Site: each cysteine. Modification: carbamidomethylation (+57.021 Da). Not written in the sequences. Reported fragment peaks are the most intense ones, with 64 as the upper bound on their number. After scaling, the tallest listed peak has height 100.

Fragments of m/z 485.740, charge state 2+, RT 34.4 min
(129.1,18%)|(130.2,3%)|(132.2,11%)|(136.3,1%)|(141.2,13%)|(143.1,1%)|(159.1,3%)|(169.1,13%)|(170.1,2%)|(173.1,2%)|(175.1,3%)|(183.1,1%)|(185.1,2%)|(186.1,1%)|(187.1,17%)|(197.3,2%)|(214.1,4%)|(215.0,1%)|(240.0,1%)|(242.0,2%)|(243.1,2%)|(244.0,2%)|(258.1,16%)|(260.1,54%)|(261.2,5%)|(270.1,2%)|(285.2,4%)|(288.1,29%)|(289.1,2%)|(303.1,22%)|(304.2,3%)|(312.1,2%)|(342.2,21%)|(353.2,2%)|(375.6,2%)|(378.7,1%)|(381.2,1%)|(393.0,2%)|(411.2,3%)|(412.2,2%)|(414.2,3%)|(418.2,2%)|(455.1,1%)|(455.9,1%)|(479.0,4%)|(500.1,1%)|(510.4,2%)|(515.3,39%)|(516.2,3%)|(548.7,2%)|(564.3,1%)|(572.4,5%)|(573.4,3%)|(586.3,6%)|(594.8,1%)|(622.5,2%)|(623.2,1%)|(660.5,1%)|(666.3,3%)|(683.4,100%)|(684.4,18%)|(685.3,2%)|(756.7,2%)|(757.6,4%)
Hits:
- TWPAPDGAR (confidence 0.99)
Elemental formula: C43H63N13O13
Calculated mass: 969.4668 Da
Explained intensity: 66%
Bonds covered: 6 of 8
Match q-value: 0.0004
From protein: Succinate dehydrogenase iron-sulfur subunit (sdhB, Q84FZ2)
Location: 17-25
Peak annotations: y7 683.4; a2 260.1; y5 515.3; b2 288.1; y3 303.1; y7²⁺ 342.2; y7 M+1 684.4; y5²⁺ 258.1; y6 586.3; y5 M+1 516.2; y7-NH3 666.3; y1 175.1; Imm-W 159.1; y4 418.2; b2-H2O 270.1

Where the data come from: Sampled organism(s): Methylorubrum extorquens PA1. Recorded for this sample: strain: PA1; material: bacterial cells. The peptides result from digestion with trypsin. Instrument: Orbitrap Fusion, HCD. Fragment masses are of low resolution, good to about 0.5 m/z.